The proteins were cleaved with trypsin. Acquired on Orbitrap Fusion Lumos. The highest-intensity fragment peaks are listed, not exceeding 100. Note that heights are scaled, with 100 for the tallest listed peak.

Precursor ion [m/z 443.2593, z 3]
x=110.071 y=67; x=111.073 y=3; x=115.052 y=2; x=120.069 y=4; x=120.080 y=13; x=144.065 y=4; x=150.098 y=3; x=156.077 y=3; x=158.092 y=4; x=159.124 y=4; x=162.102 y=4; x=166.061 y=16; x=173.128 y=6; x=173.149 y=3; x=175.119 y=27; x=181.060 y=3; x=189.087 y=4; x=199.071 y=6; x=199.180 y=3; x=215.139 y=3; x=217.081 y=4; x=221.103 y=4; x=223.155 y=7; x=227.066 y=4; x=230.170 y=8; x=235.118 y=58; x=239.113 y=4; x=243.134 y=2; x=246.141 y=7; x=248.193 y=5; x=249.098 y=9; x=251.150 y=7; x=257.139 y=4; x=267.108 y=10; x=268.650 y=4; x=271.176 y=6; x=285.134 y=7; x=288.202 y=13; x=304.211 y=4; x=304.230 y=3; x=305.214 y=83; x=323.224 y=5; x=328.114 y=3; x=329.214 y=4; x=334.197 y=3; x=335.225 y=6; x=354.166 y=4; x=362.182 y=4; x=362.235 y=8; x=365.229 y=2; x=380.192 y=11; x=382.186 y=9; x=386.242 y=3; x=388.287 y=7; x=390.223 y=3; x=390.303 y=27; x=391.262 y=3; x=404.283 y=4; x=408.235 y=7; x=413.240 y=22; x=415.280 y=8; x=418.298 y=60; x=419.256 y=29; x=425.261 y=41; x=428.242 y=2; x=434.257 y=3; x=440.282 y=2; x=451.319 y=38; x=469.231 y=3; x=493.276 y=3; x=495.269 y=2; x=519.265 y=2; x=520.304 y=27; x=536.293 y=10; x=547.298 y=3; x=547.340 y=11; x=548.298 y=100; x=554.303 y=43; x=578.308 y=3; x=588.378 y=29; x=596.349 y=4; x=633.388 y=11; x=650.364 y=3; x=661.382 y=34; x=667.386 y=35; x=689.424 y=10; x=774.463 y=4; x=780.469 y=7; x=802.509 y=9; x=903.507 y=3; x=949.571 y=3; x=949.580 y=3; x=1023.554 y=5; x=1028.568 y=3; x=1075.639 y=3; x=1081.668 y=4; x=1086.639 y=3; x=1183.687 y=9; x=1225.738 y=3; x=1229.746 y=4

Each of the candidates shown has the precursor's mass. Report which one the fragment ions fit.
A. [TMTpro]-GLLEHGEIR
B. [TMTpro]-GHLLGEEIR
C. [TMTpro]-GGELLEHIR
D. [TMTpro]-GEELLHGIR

C = [TMTpro]-GGELLEHIR. Matched b and y ion counts: 3 for A, 3 for B, 13 for C and 4 for D.

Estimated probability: 0.99
Fragment matches: 110.071 immonium H; 158.092 y1-NH3+; 175.119 y1+; 215.139 internal EL-CO; 223.155 internal HI-CO; 239.113 internal EH-CO; 243.134 internal EL; 249.098 internal EH-H2O; 251.150 internal HI; 267.108 internal EH; 268.650 y4-H2O++; 271.176 y2-NH3+; 288.202 y2+; 305.214 cleaved tag; 334.197 y5++; 362.182 internal LEH-H2O; 362.235 b1+; 380.192 internal LEH; 391.262 a2+; 408.235 y3-NH3+; 413.240 internal GELL; 419.256 b2+; 425.261 y3+; 493.276 internal LLEH; 520.304 a3+; 536.293 y4-H2O+; 548.298 b3+; 554.303 y4+; 633.388 a4+; 650.364 y5-NH3+; 661.382 b4+; 667.386 y5+; 774.463 b5+; 780.469 y6+; 903.507 b6+